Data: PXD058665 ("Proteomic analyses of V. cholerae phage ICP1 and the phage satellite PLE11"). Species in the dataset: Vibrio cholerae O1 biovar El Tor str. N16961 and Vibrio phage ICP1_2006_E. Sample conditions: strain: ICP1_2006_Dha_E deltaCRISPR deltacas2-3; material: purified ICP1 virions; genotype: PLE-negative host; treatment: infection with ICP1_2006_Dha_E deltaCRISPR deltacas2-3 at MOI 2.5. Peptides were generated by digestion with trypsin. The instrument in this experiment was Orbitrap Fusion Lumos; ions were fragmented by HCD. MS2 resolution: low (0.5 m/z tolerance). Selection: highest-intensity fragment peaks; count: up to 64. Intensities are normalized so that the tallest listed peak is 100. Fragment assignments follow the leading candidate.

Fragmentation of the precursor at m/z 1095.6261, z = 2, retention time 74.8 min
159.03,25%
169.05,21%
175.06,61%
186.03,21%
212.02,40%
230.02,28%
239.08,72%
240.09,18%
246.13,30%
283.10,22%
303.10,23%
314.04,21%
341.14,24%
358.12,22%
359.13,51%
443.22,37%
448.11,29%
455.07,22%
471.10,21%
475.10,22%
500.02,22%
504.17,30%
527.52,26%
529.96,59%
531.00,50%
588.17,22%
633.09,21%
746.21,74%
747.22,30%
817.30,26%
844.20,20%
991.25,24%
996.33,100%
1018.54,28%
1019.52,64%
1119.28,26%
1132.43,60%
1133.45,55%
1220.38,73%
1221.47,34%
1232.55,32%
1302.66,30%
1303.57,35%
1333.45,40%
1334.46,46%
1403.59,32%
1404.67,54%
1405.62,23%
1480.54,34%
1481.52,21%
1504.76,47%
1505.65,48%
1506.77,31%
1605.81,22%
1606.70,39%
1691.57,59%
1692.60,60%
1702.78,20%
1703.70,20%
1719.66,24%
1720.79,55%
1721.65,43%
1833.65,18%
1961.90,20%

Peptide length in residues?
Length: 21 residues.

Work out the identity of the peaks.
175.06 [y1], 1132.43 [y10], 529.96 [b11^2+], 1133.45 [y10 iso1], 1505.65 [y14 iso1], 1504.76 [y14], 212.02 [b2-18], 443.22 [a5], 1403.59 [y13], 1302.66 [y12], 1018.54 [y9], 230.02 [b2], 341.14 [b4-17], 1719.66 [y16], 303.10 [y2], 475.10 [y4], 588.17 [y5], 358.12 [b4], 1605.81 [y15], 471.10 [b5], 1702.78 [y16-17], 1703.70 [y16-17 iso1]

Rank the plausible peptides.
KTGAINTTTAVNPFSVLATKR [confident]

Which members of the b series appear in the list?
b2, b4, b5 and b11.